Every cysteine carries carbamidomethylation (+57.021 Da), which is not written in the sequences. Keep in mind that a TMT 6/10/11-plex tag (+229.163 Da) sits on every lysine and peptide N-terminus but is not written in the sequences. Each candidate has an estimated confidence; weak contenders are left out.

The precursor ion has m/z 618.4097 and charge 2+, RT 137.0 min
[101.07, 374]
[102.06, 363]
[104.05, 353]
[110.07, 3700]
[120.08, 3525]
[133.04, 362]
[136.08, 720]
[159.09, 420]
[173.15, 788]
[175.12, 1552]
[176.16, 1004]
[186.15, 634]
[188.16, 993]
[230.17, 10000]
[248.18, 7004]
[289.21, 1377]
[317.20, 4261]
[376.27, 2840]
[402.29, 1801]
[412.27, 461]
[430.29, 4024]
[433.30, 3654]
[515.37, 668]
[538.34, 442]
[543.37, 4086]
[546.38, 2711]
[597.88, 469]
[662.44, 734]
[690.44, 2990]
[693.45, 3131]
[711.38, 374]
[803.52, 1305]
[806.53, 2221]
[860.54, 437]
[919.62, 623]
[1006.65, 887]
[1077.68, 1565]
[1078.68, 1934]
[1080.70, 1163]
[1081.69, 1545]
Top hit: SLLFLGK - moderate, 65% or SLFLLGK - very low, 10%
The order of two neighbouring residues is in doubt.
Peak labels (first sequence): 120.08 [F immonium]; 230.17 [tag ion]; 289.21 [a1]; 317.20 [b1]; 376.27 [y1]; 402.29 [a2]; 412.27 [b2-H2O]; 430.29 [b2]; 433.30 [y2]; 515.37 [a3]; 543.37 [b3]; 546.38 [y3]; 662.44 [a4]; 690.44 [b4]; 693.45 [y4]; 803.52 [b5]; 806.53 [y5]; 860.54 [b6]; 919.62 [y6]

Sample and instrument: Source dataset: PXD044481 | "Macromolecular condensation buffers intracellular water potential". This sample is of Mus musculus origin. Lysis in urea, Lys-C/trypsin digestion, TMT10plex labelling, pooled, basic pH reverse-phase fractionation into 18 fractions, nanoLC-MS/MS on Q Exactive Plus, data-dependent acquisition. The sample: material: primary lung fibroblasts; tmt channels: control, hypoosmotic, hyperosmotic, low temperature, high temperature (duplicates) mixed in one run. Proteolysis was carried out with trypsin. Fragmented by HCD.